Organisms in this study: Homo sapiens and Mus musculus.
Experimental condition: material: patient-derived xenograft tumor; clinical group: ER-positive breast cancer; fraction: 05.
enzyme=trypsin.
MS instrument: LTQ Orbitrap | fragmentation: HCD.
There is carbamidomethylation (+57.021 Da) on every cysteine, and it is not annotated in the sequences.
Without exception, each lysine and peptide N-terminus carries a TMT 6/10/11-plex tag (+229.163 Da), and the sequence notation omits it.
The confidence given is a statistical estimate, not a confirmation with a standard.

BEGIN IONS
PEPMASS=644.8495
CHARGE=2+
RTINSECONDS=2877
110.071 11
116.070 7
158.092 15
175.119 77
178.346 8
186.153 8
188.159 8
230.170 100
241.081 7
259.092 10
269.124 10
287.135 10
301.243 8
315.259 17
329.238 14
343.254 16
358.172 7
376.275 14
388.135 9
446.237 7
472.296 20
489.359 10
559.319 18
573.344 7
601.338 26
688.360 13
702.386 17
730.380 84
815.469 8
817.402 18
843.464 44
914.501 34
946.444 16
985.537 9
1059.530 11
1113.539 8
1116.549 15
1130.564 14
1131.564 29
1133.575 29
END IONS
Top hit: LEEELAAER, probability 0.99
PTMs: only the fixed ones | Elemental formula: C52[13C]4H94N13[15N]O20 | Theoretical neutral mass: 1287.6873 Da | Mass error: -2.2 ppm | Matched intensity: 74% | Bond coverage: 8 of 8
Explained peaks: 158.092 [y1-NH3], 175.119 [y1], 230.170 [tag ion], 241.081 [internal EE-H2O], 259.092 [internal EE], 287.135 [y2-NH3], 315.259 [a1], 343.254 [b1], 358.172 [y3-NH3], 388.135 [internal EEE], 446.237 [y4], 472.296 [b2], 559.319 [y5], 573.344 [a3], 601.338 [b3], 688.360 [y6], 702.386 [a4], 730.380 [b4], 815.469 [a5], 817.402 [y7], 843.464 [b5], 914.501 [b6], 946.444 [y8], 985.537 [b7]